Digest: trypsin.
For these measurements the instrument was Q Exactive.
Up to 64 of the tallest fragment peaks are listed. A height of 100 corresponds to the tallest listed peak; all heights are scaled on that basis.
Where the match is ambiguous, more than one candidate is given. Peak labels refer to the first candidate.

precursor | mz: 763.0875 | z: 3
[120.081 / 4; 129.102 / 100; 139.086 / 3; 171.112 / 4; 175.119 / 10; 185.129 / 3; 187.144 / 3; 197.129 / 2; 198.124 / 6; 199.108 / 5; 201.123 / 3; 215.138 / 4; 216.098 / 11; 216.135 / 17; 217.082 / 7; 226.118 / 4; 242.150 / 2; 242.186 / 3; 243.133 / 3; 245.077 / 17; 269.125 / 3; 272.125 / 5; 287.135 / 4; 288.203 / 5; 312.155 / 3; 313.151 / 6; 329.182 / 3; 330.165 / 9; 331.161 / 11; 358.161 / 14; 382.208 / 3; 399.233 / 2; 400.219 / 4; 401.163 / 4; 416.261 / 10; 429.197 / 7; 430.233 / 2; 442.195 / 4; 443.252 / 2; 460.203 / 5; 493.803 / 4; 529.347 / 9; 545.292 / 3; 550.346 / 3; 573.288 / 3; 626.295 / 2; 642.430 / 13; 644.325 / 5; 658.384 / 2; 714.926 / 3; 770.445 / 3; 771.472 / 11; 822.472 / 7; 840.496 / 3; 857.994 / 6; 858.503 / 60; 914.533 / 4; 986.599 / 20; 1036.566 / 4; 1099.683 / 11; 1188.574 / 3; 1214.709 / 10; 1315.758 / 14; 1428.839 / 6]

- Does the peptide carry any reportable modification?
  Nope.

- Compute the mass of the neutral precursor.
  2286.241 Da, i.e. (m/z − 1.00728) × 3.

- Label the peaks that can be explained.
  y1 = 175.119; y2 = 288.203; y3 = 416.261; y4 = 529.347; y5 = 642.430; y6 = 771.472; y7 = 858.503; y8 = 986.599; y8(2+) = 493.803; y9 = 1099.683; y9(2+) = 550.346; y10 = 1214.709; y11 = 1315.758; y11(2+) = 658.384; y12 = 1428.839; y12(2+) = 714.926; y14(2+) = 822.472; y15(2+) = 857.994; y16(2+) = 914.533; y18(2+) = 1036.566; b2 = 216.135; b3 = 331.161; b4 = 460.203; b5 = 573.288; b6 = 644.325; b11 = 1188.574; y3-NH3 = 399.233; y7-H2O = 840.496; y13-NH3(2+) = 770.445; b2-H2O = 198.124; b2-NH3 = 199.108; b3-H2O = 313.151; b4-H2O = 442.195; a5 = 545.292; int. LA = 185.129; int. LT-CO = 187.144; int. LT-H2O = 197.129; int. LT = 215.138; int. SQ = 216.098; int. TD = 217.082; int. QL = 242.150; int. LK = 242.186; int. EL = 243.133; int. DE = 245.077; int. ASQ-H2O = 269.125; int. ASQ = 287.135; int. LTD-H2O = 312.155; int. SQL = 329.182; int. LTD = 330.165; int. DEL = 358.161; int. LASQ = 400.219; int. DELA = 429.197; int. SQLT = 430.233; int. LTDL = 443.252

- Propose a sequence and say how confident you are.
  1) SKDELASQLTDLKSELIQLR (prob. 0.99)

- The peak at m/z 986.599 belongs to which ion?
  The ion at m/z 986.599 is y8, corresponding to the last 8 residues (KSELIQLR), charge 1+.

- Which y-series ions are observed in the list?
  y1, y2, y3, y4, y5, y6, y7, y8, y9, y10, y11, y12, y14, y15, y16 and y18.

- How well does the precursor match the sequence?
  Error in ppm: -1.1 (calculated m/z 763.0883).